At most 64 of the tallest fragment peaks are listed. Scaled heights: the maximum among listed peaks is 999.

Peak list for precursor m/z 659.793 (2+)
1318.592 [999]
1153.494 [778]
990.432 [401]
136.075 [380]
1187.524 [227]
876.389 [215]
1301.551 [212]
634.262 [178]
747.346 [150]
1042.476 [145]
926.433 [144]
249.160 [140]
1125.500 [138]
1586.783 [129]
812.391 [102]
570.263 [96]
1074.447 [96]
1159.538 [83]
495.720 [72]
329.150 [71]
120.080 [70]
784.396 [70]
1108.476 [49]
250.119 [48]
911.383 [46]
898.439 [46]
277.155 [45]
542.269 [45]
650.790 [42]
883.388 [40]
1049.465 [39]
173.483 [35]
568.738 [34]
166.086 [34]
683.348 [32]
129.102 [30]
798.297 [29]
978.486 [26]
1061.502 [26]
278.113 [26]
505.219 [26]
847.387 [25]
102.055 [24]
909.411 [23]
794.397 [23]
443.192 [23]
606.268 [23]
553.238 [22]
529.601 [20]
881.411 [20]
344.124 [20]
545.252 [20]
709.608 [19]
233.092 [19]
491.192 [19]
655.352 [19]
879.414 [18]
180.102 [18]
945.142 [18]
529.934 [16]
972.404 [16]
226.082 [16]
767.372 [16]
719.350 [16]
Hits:
#1 RM(ox)SNELENYF (0.99)
Theoretical neutral mass: 1317.5660 Da; Intensity explained: 52%; Backbone bonds with an ion: 6 of 9; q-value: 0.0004; Species: Homo sapiens; Observed mass: 1317.571 Da; Order taken from the database: R1-N4
Peak identities:
- y1, 166.086
- y2, 329.150
- y3, 443.192
- b4, 505.219
- b5, 634.262
- b6, 747.346
- b7, 876.389
- b8, 990.432
- b8++, 495.720
- b9, 1153.494
- y7-NH3, 911.383
- b5-CH4SO, 570.263
- b6-CH4SO, 683.348
- b7-CH4SO, 812.391
- b8-CH4SO, 926.433
- b9-NH3++, 568.738
- a5, 606.268
- a6, 719.350
- a9, 1125.500
- precursor-H2O++, 650.790
- NY-CO internal, 250.119
- NY internal, 278.113
- immonium E, 102.055
- immonium F, 120.080
- immonium Y, 136.075
Probable second peptide in the scan: YIYDKDM(ox)EII (2+), giving b2 277.155, y7 879.414, y8 1042.476, b8 1074.447, b9 1187.524

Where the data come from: The sample originates from Homo sapiens. The analysis was done without digesting the sample with a protease. Run on Orbitrap Fusion.